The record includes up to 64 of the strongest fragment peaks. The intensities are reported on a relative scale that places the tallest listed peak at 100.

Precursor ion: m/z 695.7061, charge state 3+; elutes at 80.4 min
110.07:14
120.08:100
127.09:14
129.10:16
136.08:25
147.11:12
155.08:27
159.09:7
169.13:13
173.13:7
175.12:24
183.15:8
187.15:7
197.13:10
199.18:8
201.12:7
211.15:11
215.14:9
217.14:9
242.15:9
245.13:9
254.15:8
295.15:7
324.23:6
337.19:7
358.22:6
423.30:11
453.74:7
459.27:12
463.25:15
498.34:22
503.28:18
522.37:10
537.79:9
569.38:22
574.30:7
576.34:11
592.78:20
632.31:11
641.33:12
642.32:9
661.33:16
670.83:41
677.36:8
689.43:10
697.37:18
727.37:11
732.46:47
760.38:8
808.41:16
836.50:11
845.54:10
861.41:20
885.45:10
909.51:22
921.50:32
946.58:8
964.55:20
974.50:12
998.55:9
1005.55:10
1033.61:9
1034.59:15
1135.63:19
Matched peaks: y1 +R = 175.12; y5 = 459.27; y6 +D = 574.30; y7 +S = 661.33; y9 +EA = 861.41; y10 +L = 974.50; b2 +LQ = 242.15; b6 = 641.33; b8 +PF = 885.45; int. PFL = 358.22; Imm-F = 120.08
Ranking:
1. LQADNVPFLLLEASDAVGGR: 0.99
PTMs: none
Monoisotopic mass: 2084.0902 Da
Matched intensity: 24%
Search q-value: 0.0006
Observed mass: 2084.096 Da
Order not fixed by the main ion series: L1-Q2, A3-V6, P7-F8, E12-A13, A16-G19

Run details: Protease used: trypsin. Dissociation method: HCD.